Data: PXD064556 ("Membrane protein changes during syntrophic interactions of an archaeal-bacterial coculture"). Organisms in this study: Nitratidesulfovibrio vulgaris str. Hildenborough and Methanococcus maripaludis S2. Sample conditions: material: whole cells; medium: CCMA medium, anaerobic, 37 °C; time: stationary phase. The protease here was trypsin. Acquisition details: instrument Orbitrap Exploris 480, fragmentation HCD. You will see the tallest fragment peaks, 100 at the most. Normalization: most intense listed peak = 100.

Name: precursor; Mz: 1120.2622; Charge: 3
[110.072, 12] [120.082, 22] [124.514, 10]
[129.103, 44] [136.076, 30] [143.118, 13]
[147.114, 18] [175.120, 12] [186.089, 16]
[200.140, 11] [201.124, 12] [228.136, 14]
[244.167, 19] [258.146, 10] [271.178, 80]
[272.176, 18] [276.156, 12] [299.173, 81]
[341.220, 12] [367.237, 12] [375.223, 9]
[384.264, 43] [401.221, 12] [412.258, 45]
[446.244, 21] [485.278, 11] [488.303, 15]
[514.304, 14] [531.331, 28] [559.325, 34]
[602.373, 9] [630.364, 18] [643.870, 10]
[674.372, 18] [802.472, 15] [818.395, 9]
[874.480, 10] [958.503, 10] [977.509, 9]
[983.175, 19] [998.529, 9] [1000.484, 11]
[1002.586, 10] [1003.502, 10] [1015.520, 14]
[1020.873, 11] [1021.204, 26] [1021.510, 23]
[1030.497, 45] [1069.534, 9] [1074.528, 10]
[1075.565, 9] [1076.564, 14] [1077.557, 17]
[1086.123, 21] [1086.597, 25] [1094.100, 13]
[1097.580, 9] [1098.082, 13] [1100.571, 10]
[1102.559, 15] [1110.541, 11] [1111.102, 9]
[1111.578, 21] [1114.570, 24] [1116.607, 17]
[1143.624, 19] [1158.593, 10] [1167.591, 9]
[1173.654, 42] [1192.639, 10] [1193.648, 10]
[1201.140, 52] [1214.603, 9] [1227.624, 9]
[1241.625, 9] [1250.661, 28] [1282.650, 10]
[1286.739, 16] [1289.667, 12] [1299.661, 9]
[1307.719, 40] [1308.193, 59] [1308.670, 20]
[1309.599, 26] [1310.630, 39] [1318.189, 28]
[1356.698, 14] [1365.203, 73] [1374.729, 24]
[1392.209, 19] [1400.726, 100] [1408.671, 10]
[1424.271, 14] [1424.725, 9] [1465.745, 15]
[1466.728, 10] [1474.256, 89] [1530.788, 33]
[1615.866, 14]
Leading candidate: AGGILFADNVDDANEKIESLIGNTVKGELVEK
Probability correct: 99%
Chemical formula: C146H240N38O52 | Calculated mass: 3357.7304 Da | Precursor mass error: +10.2 ppm | Bonds covered: 18 of 31 | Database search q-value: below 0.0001 | Source protein: Succinate-CoA ligase (ADP-forming), beta chain (sucC, Q6LY86) | Residues: 50-81 | Species: Methanococcus maripaludis | Order taken from the database: A1-G2, D8-N9, D12-L20, G22-N23, T24-V25, G27-E28
Identified fragments: immonium F at 120.08 | y1-H2O at 129.10 | y1 at 147.11 | b3 at 186.09 | int. SL at 201.12 | int. GGI at 228.14 | y2-H2O at 258.15 | a4 at 271.18 | y2 at 276.16 | b4 at 299.17 | int. GGIL at 341.22 | y3 at 375.22 | a5 at 384.26 | b5 at 412.26 | int. NEKI at 485.28 | y4 at 488.30 | a6 at 531.33 | b6 at 559.33 | a7 at 602.37 | b7 at 630.36 | y12^2 at 643.87 | y6 at 674.37 | y7 at 802.47 | b10 at 958.50 | y9 at 1002.59 | parent-NH3^3 at 1114.57 | y21^2 at 1143.62 | y11 at 1173.65 | y22^2 at 1201.14 | y23^2 at 1250.66 | y12 at 1286.74 | y25-NH3^2 at 1356.70 | y25^2 at 1365.20 | y26-NH3^2 at 1392.21 | y26^2 at 1400.73 | y27-NH3^2 at 1465.75 | y27^2 at 1474.26 | y28^2 at 1530.79 | y30^2 at 1615.87